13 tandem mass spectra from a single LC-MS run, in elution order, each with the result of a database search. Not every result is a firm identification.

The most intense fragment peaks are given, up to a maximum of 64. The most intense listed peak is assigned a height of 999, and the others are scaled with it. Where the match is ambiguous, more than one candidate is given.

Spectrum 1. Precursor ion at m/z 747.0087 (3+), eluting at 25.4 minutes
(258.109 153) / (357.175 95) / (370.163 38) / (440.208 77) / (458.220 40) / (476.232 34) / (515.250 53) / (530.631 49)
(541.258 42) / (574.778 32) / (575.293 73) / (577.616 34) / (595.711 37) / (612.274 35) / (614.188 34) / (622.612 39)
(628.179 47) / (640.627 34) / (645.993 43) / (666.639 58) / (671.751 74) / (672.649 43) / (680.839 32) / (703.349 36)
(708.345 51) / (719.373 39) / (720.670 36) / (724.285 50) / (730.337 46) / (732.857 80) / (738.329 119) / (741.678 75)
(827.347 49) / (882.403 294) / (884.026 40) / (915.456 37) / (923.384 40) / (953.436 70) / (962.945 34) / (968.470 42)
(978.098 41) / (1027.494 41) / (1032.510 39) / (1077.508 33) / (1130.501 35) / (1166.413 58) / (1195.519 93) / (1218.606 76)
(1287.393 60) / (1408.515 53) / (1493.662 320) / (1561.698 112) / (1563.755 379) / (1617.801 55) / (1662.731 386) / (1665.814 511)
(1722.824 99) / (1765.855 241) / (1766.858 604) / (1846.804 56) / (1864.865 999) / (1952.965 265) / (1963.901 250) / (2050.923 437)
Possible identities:
1. STSVTTTSSASVTTTSNAS(ph)GRR - about even
2. STSVTTTSSASVTTTS(ph)NASGRR - less likely
Same sequence; the site is what is uncertain.
Neutral mass: 2238.004 Da
Fragment ions for the first candidate:
(258.109 153) b3-H2O / (357.175 95) b4-H2O / (370.163 38) none / (440.208 77) none / (458.220 40) b5-H2O / (476.232 34) b5 / (515.250 53) none / (530.631 49) none
(541.258 42) none / (574.778 32) none / (575.293 73) none / (577.616 34) none / (595.711 37) none / (612.274 35) none / (614.188 34) none / (622.612 39) none
(628.179 47) none / (640.627 34) none / (645.993 43) none / (666.639 58) none / (671.751 74) none / (672.649 43) none / (680.839 32) none / (703.349 36) none
(708.345 51) none / (719.373 39) none / (720.670 36) none / (724.285 50) none / (730.337 46) none / (732.857 80) none / (738.329 119) none / (741.678 75) none
(827.347 49) y7 / (882.403 294) y17^2 / (884.026 40) none / (915.456 37) none / (923.384 40) none / (953.436 70) none / (962.945 34) none / (968.470 42) none
(978.098 41) none / (1027.494 41) y21-H3PO4^2 / (1032.510 39) y10-H3PO4 / (1077.508 33) none / (1130.501 35) y10 / (1166.413 58) none / (1195.519 93) none / (1218.606 76) y12-H3PO4
(1287.393 60) none / (1408.515 53) none / (1493.662 320) none / (1561.698 112) y15 / (1563.755 379) none / (1617.801 55) none / (1662.731 386) y16 / (1665.814 511) y17-H3PO4
(1722.824 99) none / (1765.855 241) none / (1766.858 604) y18-H3PO4 / (1846.804 56) y18-H2O / (1864.865 999) y18 / (1952.965 265) y20-H3PO4 / (1963.901 250) y19 / (2050.923 437) y20

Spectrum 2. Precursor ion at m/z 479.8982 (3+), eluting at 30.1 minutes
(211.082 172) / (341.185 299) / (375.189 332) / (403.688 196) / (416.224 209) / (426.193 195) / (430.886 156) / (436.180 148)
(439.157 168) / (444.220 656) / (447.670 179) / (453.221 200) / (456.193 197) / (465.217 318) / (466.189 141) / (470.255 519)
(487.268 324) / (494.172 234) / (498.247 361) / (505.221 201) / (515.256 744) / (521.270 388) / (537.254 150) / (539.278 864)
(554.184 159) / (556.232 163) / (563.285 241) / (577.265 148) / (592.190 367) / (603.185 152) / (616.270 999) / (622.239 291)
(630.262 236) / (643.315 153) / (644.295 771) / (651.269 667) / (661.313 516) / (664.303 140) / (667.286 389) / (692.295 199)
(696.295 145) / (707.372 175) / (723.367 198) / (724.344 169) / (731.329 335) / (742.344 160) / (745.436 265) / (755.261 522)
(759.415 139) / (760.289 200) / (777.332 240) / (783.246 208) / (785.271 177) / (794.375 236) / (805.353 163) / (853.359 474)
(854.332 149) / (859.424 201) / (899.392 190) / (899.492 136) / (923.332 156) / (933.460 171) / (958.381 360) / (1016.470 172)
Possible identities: none found
Neutral mass: 1436.673 Da

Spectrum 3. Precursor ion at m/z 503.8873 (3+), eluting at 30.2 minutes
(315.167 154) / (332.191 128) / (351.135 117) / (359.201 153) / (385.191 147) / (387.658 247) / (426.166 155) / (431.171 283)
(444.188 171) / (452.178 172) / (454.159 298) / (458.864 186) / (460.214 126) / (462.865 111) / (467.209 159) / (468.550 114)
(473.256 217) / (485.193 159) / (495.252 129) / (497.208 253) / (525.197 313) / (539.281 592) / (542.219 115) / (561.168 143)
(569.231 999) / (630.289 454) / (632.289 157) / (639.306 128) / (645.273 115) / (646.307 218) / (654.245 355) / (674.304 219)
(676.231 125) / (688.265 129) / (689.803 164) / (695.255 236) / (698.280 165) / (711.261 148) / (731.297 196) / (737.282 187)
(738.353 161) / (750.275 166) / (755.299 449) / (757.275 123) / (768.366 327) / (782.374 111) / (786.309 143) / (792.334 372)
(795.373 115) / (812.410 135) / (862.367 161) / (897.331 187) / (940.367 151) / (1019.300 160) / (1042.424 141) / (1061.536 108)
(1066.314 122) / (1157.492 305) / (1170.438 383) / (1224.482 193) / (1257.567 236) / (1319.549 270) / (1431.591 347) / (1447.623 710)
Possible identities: unknown
Neutral mass: 1508.640 Da

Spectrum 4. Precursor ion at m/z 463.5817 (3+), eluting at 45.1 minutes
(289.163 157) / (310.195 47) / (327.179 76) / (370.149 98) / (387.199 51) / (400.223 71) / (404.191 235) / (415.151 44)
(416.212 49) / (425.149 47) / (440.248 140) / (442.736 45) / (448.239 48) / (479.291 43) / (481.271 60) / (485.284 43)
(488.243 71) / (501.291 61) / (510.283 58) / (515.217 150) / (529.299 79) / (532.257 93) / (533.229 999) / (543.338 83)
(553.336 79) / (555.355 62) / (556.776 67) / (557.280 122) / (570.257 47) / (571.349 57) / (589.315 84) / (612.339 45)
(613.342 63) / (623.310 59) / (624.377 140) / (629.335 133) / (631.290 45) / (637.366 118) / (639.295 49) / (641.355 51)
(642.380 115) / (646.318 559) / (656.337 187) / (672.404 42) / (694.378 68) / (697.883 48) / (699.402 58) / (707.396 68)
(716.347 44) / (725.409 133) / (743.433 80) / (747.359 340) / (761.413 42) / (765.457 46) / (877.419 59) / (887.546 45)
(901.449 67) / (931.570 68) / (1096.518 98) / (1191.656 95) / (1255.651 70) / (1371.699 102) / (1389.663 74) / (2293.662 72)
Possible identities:
1. DKILTATIEN(deam)NR - highly likely
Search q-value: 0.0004; Protein's organism: Homo sapiens; Neutral mass: 1387.723 Da
Fragment ions:
(289.163 157) y2 / (310.195 47) none / (327.179 76) none / (370.149 98) none / (387.199 51) none / (400.223 71) none / (404.191 235) y3 / (415.151 44) none
(416.212 49) none / (425.149 47) none / (440.248 140) none / (442.736 45) none / (448.239 48) none / (479.291 43) none / (481.271 60) none / (485.284 43) none
(488.243 71) none / (501.291 61) none / (510.283 58) none / (515.217 150) y4-H2O / (529.299 79) none / (532.257 93) none / (533.229 999) y4 / (543.338 83) none
(553.336 79) b5-H2O / (555.355 62) none / (556.776 67) none / (557.280 122) none / (570.257 47) none / (571.349 57) b5 / (589.315 84) none / (612.339 45) none
(613.342 63) none / (623.310 59) none / (624.377 140) b6-H2O / (629.335 133) none / (631.290 45) none / (637.366 118) y11^2 / (639.295 49) none / (641.355 51) none
(642.380 115) b6 / (646.318 559) y5 / (656.337 187) none / (672.404 42) none / (694.378 68) none / (697.883 48) none / (699.402 58) none / (707.396 68) none
(716.347 44) none / (725.409 133) b7-H2O / (743.433 80) b7 / (747.359 340) y6 / (761.413 42) none / (765.457 46) none / (877.419 59) none / (887.546 45) none
(901.449 67) y8-H2O / (931.570 68) none / (1096.518 98) none / (1191.656 95) none / (1255.651 70) none / (1371.699 102) none / (1389.663 74) none / (2293.662 72) none

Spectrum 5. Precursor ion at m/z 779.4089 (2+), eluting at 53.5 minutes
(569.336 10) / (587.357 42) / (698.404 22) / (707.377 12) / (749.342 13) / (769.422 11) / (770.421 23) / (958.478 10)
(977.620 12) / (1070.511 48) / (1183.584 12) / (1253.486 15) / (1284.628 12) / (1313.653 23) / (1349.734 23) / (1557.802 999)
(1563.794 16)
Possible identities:
1. VRALEEAN(deam)ADLEVK - more likely than not
Neutral mass: 1556.803 Da
Fragment ions:
(569.336 10) b5 / (587.357 42) none / (698.404 22) none / (707.377 12) none / (749.342 13) none / (769.422 11) b7 / (770.421 23) none / (958.478 10) none
(977.620 12) none / (1070.511 48) b10 / (1183.584 12) b11 / (1253.486 15) none / (1284.628 12) y12-H2O / (1313.653 23) none / (1349.734 23) none / (1557.802 999) prec
(1563.794 16) none

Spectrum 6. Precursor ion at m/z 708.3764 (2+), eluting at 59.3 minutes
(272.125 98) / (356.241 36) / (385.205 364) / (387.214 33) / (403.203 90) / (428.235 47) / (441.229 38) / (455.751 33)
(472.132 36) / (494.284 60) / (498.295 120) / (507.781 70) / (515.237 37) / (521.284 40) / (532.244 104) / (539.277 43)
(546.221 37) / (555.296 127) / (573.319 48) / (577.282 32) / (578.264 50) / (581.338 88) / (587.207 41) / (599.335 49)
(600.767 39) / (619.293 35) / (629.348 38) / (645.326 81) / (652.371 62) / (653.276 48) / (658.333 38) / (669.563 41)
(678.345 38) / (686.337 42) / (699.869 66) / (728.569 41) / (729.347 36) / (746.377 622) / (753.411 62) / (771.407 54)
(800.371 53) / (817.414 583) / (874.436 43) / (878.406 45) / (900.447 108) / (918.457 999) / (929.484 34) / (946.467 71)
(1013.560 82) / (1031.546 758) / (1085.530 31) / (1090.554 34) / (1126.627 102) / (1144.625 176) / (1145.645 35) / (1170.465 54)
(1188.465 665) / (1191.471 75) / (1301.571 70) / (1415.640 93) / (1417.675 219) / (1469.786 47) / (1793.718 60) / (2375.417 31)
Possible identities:
1. DK(fo)ILTATIENNR - more likely than not
2. (fo)-DKILTATIENNR - less likely
Same sequence; the site is what is uncertain.
Protein's organism: Homo sapiens; Neutral mass: 1414.738 Da
Fragment ions for the first candidate:
(272.125 98) b2 / (356.241 36) none / (385.205 364) b3 / (387.214 33) none / (403.203 90) y3 / (428.235 47) none / (441.229 38) none / (455.751 33) none
(472.132 36) none / (494.284 60) none / (498.295 120) b4 / (507.781 70) none / (515.237 37) none / (521.284 40) none / (532.244 104) y4 / (539.277 43) none
(546.221 37) none / (555.296 127) b10-H2O^2 / (573.319 48) none / (577.282 32) none / (578.264 50) none / (581.338 88) b5-H2O / (587.207 41) none / (599.335 49) b5
(600.767 39) none / (619.293 35) none / (629.348 38) none / (645.326 81) y5 / (652.371 62) b6-H2O / (653.276 48) none / (658.333 38) none / (669.563 41) none
(678.345 38) none / (686.337 42) none / (699.869 66) prec-NH3^2 / (728.569 41) none / (729.347 36) y6-NH3 / (746.377 622) y6 / (753.411 62) b7-H2O / (771.407 54) none
(800.371 53) none / (817.414 583) y7 / (874.436 43) none / (878.406 45) none / (900.447 108) y8-H2O / (918.457 999) y8 / (929.484 34) none / (946.467 71) none
(1013.560 82) b9 / (1031.546 758) y9 / (1085.530 31) none / (1090.554 34) none / (1126.627 102) y10-H2O / (1144.625 176) y10 / (1145.645 35) none / (1170.465 54) none
(1188.465 665) none / (1191.471 75) none / (1301.571 70) none / (1415.640 93) none / (1417.675 219) none / (1469.786 47) none / (1793.718 60) none / (2375.417 31) none

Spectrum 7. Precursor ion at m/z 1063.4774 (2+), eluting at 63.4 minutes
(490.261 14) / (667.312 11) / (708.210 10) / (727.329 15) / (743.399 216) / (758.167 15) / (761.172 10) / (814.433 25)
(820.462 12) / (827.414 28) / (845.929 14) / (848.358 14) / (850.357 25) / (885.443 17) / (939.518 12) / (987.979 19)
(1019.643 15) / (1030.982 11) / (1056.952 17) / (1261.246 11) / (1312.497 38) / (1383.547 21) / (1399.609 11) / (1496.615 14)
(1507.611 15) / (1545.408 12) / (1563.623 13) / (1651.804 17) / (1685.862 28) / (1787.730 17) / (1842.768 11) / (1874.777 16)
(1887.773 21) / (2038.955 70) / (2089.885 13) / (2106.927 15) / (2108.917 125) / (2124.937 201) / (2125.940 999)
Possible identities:
1. GQVGGDVNVEM(ox)DAAPGVDLSR, carrying an aluminium ion in place of three protons (+23.958 Da) at an undetermined site - about even
Neutral mass: 2124.940 Da
Fragment ions:
(490.261 14) y4 / (667.312 11) none / (708.210 10) none / (727.329 15) b8 / (743.399 216) y7 / (758.167 15) none / (761.172 10) none / (814.433 25) y8
(820.462 12) none / (827.414 28) none / (845.929 14) none / (848.358 14) none / (850.357 25) none / (885.443 17) none / (939.518 12) none / (987.979 19) none
(1019.643 15) none / (1030.982 11) none / (1056.952 17) none / (1261.246 11) none / (1312.497 38) b13 / (1383.547 21) b14 / (1399.609 11) y13 / (1496.615 14) y14-NH3
(1507.611 15) none / (1545.408 12) none / (1563.623 13) none / (1651.804 17) none / (1685.862 28) none / (1787.730 17) none / (1842.768 11) none / (1874.777 16) none
(1887.773 21) none / (2038.955 70) none / (2089.885 13) none / (2106.927 15) none / (2108.917 125) none / (2124.937 201) none / (2125.940 999) none

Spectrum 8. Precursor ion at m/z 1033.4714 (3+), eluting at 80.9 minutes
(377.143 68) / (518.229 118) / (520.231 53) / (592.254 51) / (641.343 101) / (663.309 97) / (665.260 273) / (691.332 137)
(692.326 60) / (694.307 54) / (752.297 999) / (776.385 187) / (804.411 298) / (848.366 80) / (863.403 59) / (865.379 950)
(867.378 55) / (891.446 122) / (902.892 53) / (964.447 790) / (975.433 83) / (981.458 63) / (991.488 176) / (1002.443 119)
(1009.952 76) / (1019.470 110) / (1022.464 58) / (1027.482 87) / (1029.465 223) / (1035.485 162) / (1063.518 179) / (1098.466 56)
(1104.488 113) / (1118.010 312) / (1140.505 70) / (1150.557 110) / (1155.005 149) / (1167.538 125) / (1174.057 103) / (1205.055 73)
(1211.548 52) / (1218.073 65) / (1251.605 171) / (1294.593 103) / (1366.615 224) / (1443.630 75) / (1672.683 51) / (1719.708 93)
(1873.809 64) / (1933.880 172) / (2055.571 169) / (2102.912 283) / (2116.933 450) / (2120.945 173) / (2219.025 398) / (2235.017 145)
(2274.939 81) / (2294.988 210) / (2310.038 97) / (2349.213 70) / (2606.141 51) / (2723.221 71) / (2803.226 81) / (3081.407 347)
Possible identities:
1. T(fo)LYDAELSQMQSHISDTSVVLSM(ox)DNNR - less likely
2. (fo)-TLYDAELSQMQSHISDTSVVLSM(ox)DNNR - less likely
Same sequence; the site is what is uncertain.
Neutral mass: 3097.392 Da
Fragment ions for the first candidate:
(377.143 68) none / (518.229 118) y4 / (520.231 53) none / (592.254 51) b5 / (641.343 101) none / (663.309 97) none / (665.260 273) y5 / (691.332 137) none
(692.326 60) none / (694.307 54) none / (752.297 999) y6 / (776.385 187) none / (804.411 298) none / (848.366 80) y7-NH3 / (863.403 59) none / (865.379 950) y7
(867.378 55) none / (891.446 122) none / (902.892 53) none / (964.447 790) y8 / (975.433 83) none / (981.458 63) none / (991.488 176) none / (1002.443 119) none
(1009.952 76) none / (1019.470 110) none / (1022.464 58) none / (1027.482 87) prec-H2O^3 / (1029.465 223) none / (1035.485 162) none / (1063.518 179) y9 / (1098.466 56) none
(1104.488 113) none / (1118.010 312) none / (1140.505 70) none / (1150.557 110) y10 / (1155.005 149) none / (1167.538 125) none / (1174.057 103) b21^2 / (1205.055 73) none
(1211.548 52) none / (1218.073 65) none / (1251.605 171) y11 / (1294.593 103) none / (1366.615 224) y12 / (1443.630 75) none / (1672.683 51) none / (1719.708 93) none
(1873.809 64) none / (1933.880 172) none / (2055.571 169) none / (2102.912 283) none / (2116.933 450) b19-H2O / (2120.945 173) none / (2219.025 398) none / (2235.017 145) none
(2274.939 81) none / (2294.988 210) none / (2310.038 97) none / (2349.213 70) none / (2606.141 51) none / (2723.221 71) none / (2803.226 81) none / (3081.407 347) none

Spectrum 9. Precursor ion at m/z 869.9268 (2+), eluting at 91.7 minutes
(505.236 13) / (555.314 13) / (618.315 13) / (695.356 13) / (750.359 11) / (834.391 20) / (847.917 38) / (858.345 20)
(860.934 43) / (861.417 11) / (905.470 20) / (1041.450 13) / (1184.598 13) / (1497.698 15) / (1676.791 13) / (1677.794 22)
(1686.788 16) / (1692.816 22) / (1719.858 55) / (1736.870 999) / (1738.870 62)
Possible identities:
1. LQLEAVNITDLSENR plus an aluminium ion in place of three protons (+23.958 Da), site not determined - about even
Neutral mass: 1737.839 Da
Fragment ions:
(505.236 13) y4 / (555.314 13) b5 / (618.315 13) y5 / (695.356 13) none / (750.359 11) none / (834.391 20) none / (847.917 38) none / (858.345 20) y7
(860.934 43) none / (861.417 11) prec-NH3^2 / (905.470 20) none / (1041.450 13) none / (1184.598 13) none / (1497.698 15) y13 / (1676.791 13) none / (1677.794 22) none
(1686.788 16) none / (1692.816 22) none / (1719.858 55) none / (1736.870 999) none / (1738.870 62) none

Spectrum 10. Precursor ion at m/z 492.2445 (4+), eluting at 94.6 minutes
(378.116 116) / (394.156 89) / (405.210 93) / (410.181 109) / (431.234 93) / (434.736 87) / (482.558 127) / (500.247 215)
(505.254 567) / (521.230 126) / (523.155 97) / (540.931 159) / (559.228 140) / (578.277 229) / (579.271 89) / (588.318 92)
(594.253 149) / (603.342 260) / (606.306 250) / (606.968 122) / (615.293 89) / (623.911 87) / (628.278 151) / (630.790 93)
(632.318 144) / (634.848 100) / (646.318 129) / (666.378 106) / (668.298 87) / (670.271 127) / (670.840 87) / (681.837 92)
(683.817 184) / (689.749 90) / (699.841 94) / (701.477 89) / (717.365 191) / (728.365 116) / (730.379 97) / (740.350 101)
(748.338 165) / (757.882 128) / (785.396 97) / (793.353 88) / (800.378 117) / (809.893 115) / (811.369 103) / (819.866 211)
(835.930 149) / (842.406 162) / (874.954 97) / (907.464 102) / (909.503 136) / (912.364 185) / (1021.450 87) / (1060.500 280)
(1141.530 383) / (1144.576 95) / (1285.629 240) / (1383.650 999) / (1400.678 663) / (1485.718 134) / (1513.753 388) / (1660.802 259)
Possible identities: no reliable match
Neutral mass: 1964.949 Da

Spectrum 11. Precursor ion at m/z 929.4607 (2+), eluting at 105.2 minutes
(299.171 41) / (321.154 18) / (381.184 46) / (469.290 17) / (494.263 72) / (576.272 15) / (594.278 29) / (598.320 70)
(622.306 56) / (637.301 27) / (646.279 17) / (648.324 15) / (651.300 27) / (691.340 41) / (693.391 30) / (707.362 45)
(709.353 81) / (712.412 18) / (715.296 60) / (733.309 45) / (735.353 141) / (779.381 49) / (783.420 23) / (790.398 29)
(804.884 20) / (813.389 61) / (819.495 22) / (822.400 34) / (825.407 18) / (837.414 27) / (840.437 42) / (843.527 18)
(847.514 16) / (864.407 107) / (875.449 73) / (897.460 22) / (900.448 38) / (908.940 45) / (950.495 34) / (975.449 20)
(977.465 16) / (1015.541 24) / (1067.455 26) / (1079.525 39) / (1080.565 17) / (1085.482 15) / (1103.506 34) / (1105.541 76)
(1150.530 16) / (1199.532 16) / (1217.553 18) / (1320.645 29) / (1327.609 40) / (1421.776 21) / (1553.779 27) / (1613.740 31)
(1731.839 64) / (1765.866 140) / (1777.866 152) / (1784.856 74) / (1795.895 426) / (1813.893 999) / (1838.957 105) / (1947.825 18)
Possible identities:
1. TLQGLEIELQSQLSM(ox)K, carrying an aluminium ion in place of three protons (+23.958 Da) at an undetermined site - less likely
2. TIQGLEIELQSQLSM(ox)K + an aluminium ion in place of three protons (+23.958 Da) (site open) - less likely
The I/L forms fit the peaks equally well.
Neutral mass: 1856.907 Da
Fragment ions for the first candidate:
(299.171 41) none / (321.154 18) none / (381.184 46) y3 / (469.290 17) none / (494.263 72) y4 / (576.272 15) none / (594.278 29) none / (598.320 70) none
(622.306 56) none / (637.301 27) none / (646.279 17) none / (648.324 15) none / (651.300 27) none / (691.340 41) y6-H2O / (693.391 30) none / (707.362 45) none
(709.353 81) y6 / (712.412 18) none / (715.296 60) none / (733.309 45) none / (735.353 141) none / (779.381 49) b7 / (783.420 23) none / (790.398 29) y14-CH4SO^2
(804.884 20) none / (813.389 61) y14-H2O^2 / (819.495 22) none / (822.400 34) y14^2 / (825.407 18) none / (837.414 27) y7 / (840.437 42) none / (843.527 18) none
(847.514 16) none / (864.407 107) none / (875.449 73) none / (897.460 22) prec-CH4SO^2 / (900.448 38) none / (908.940 45) none / (950.495 34) y8 / (975.449 20) none
(977.465 16) none / (1015.541 24) y9-CH4SO / (1067.455 26) none / (1079.525 39) y9 / (1080.565 17) none / (1085.482 15) none / (1103.506 34) none / (1105.541 76) none
(1150.530 16) none / (1199.532 16) none / (1217.553 18) none / (1320.645 29) none / (1327.609 40) y11-H2O / (1421.776 21) none / (1553.779 27) none / (1613.740 31) none
(1731.839 64) none / (1765.866 140) none / (1777.866 152) none / (1784.856 74) none / (1795.895 426) none / (1813.893 999) none / (1838.957 105) none / (1947.825 18) none

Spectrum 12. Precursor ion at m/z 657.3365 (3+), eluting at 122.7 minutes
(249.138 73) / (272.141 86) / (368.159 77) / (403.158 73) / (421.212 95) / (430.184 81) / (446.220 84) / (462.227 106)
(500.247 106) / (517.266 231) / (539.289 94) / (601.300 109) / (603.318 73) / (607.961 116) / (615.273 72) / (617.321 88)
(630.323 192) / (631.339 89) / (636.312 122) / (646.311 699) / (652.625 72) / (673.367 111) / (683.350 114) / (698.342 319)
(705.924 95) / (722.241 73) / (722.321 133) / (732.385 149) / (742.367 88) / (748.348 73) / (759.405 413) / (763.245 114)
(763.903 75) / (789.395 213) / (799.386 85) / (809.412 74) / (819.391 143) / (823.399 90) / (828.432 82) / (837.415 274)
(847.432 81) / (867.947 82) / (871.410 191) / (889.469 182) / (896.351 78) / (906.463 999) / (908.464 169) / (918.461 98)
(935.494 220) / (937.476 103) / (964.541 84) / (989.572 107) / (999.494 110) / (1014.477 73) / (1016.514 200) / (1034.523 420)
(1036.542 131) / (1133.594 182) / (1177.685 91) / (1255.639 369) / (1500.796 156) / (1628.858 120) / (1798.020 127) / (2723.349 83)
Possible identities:
1. FASFIDK(fo)VQFLEQQNK - less likely
Neutral mass: 1968.988 Da
Fragment ions:
(249.138 73) none / (272.141 86) none / (368.159 77) none / (403.158 73) none / (421.212 95) none / (430.184 81) none / (446.220 84) none / (462.227 106) none
(500.247 106) y4-NH3 / (517.266 231) y4 / (539.289 94) none / (601.300 109) none / (603.318 73) none / (607.961 116) none / (615.273 72) none / (617.321 88) none
(630.323 192) none / (631.339 89) none / (636.312 122) none / (646.311 699) y5 / (652.625 72) none / (673.367 111) none / (683.350 114) none / (698.342 319) none
(705.924 95) none / (722.241 73) none / (722.321 133) none / (732.385 149) none / (742.367 88) y6-NH3 / (748.348 73) none / (759.405 413) y6 / (763.245 114) none
(763.903 75) none / (789.395 213) none / (799.386 85) none / (809.412 74) a7 / (819.391 143) b7-H2O / (823.399 90) none / (828.432 82) none / (837.415 274) b7
(847.432 81) none / (867.947 82) y14-NH3^2 / (871.410 191) none / (889.469 182) none / (896.351 78) none / (906.463 999) y7 / (908.464 169) none / (918.461 98) b8-H2O
(935.494 220) none / (937.476 103) none / (964.541 84) none / (989.572 107) none / (999.494 110) none / (1014.477 73) none / (1016.514 200) y8-H2O / (1034.523 420) y8
(1036.542 131) none / (1133.594 182) y9 / (1177.685 91) none / (1255.639 369) none / (1500.796 156) y12-NH3 / (1628.858 120) none / (1798.020 127) none / (2723.349 83) none

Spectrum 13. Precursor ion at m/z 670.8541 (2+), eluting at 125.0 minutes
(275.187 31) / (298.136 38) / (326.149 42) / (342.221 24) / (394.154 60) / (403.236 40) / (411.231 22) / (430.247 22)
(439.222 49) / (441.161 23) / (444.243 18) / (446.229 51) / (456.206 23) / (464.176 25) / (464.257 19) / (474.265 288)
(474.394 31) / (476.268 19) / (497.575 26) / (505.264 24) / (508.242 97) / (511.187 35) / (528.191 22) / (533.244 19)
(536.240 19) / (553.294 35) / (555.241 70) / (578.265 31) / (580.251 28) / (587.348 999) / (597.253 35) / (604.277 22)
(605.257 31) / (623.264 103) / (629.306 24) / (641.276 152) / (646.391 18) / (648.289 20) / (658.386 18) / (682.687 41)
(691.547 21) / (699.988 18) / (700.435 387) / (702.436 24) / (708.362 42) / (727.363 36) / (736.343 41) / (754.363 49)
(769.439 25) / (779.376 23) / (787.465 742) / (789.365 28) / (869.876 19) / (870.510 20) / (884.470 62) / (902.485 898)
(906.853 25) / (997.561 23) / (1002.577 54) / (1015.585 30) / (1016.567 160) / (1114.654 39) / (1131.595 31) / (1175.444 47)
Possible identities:
1. D(-h2o)LDLDSIIAEVR - about even
2. DLD(-h2o)LDSIIAEVR - about even
Same sequence; the site is what is uncertain.
Neutral mass: 1339.694 Da
Fragment ions for the first candidate:
(275.187 31) none / (298.136 38) a3 / (326.149 42) none / (342.221 24) none / (394.154 60) none / (403.236 40) y3 / (411.231 22) none / (430.247 22) none
(439.222 49) b4 / (441.161 23) none / (444.243 18) none / (446.229 51) none / (456.206 23) none / (464.176 25) none / (464.257 19) none / (474.265 288) y4
(474.394 31) none / (476.268 19) none / (497.575 26) none / (505.264 24) none / (508.242 97) none / (511.187 35) none / (528.191 22) none / (533.244 19) none
(536.240 19) b5-H2O / (553.294 35) none / (555.241 70) none / (578.265 31) none / (580.251 28) none / (587.348 999) y5 / (597.253 35) none / (604.277 22) none
(605.257 31) none / (623.264 103) b6-H2O / (629.306 24) none / (641.276 152) b6 / (646.391 18) none / (648.289 20) none / (658.386 18) none / (682.687 41) none
(691.547 21) none / (699.988 18) none / (700.435 387) y6 / (702.436 24) none / (708.362 42) none / (727.363 36) none / (736.343 41) b7-H2O / (754.363 49) b7
(769.439 25) none / (779.376 23) none / (787.465 742) y7 / (789.365 28) none / (869.876 19) none / (870.510 20) none / (884.470 62) y8-H2O / (902.485 898) y8
(906.853 25) none / (997.561 23) y9-H2O / (1002.577 54) none / (1015.585 30) y9 / (1016.567 160) none / (1114.654 39) none / (1131.595 31) none / (1175.444 47) none

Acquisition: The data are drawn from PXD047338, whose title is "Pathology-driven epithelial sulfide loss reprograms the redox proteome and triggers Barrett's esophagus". The sample material stems from Homo sapiens. Conditions of this sample: material: esophageal biopsy. The enzyme used for digestion was trypsin. Measurements were performed with timsTOF Pro 2 as the instrument.